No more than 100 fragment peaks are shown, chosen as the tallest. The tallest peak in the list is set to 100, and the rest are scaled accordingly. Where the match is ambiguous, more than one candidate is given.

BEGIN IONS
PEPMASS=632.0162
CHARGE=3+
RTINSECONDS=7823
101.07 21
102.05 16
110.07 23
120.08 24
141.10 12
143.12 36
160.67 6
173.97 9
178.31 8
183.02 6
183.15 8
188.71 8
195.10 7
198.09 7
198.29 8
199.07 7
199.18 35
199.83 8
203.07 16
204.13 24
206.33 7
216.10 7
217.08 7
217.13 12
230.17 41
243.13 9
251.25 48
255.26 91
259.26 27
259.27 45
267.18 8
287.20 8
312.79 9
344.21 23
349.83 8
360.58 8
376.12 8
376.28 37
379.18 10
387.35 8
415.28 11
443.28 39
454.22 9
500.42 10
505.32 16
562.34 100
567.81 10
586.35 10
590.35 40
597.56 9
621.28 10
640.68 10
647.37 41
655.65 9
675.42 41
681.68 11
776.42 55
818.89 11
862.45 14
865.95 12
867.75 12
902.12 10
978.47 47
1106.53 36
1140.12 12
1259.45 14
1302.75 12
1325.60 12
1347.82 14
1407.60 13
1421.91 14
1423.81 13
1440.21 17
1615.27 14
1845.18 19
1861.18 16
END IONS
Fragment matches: 376.28 is y(1)+ +K[+229.1629], 505.32 is y(2)+ +E, 562.34 is y(3)+ +G, 675.42 is y(4)+ +I, 344.21 is b(1)+ +[+229.1629]-N, 443.28 is b(2)+ +V, 590.35 is b(3)+ +F, 647.37 is b(4)+ +G, 776.42 is b(5)+ +E, 978.47 is b(7)+ +SD, 1106.53 is b(8)+ +Q, 415.28 is a(2)+, 101.07 is imm(Q), 102.05 is imm(E), 120.08 is imm(F), 230.17 is tag ion
Top candidate: [+229.1629]-NVFGESDQLIGEK[+229.1629] (high)
Modified residues: a TMT 6/10/11-plex tag on the N-terminus and a TMT 6/10/11-plex tag on K13 | Chemical formula: C78[13C]8H138N18[15N]2O27 | Monoisotopic mass: 1893.0249 Da | Intensity explained: 40% | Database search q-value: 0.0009 | Neutral mass: 1893.027 Da

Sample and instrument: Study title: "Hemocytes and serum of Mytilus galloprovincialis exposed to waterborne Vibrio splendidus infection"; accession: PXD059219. The biological source of the sample is Mytilus galloprovincialis. Conditions of this sample: run type: fraction series; material: hemocytes; tmt mix: 5 control and 5 Vibrio splendidus infected pools; fraction: high pH fraction 4. Digest: trypsin. The peptides were measured on LTQ Orbitrap Elite.